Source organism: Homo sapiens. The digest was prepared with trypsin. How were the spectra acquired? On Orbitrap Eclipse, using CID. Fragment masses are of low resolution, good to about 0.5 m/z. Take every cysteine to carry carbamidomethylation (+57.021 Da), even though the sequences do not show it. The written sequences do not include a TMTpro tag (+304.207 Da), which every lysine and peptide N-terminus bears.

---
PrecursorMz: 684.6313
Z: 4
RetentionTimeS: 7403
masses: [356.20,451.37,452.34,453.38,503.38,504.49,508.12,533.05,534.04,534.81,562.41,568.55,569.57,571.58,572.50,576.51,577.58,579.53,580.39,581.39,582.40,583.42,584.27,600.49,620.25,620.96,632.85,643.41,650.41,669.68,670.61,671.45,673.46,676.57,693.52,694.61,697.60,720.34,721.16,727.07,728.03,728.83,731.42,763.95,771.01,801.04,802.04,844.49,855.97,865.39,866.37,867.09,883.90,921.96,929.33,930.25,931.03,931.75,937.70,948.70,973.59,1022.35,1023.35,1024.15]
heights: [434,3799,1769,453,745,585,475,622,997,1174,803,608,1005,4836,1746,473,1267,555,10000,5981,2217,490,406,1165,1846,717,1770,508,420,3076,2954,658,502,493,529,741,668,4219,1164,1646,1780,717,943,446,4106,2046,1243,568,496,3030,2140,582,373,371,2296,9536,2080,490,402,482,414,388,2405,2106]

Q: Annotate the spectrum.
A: 451.37 = y_1; 562.41 = y_2-H2O or b_3-H2O; 571.58 = b_5²⁺; 580.39 = y_2 or b_3; 620.25 = b_6²⁺; 669.68 = b_7²⁺; 693.52 = y_3; 727.07 = b_8²⁺; 865.39 = b_10²⁺; 929.33 = b_11²⁺

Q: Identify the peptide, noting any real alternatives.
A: STSKEPVDFEQWIEK (very high)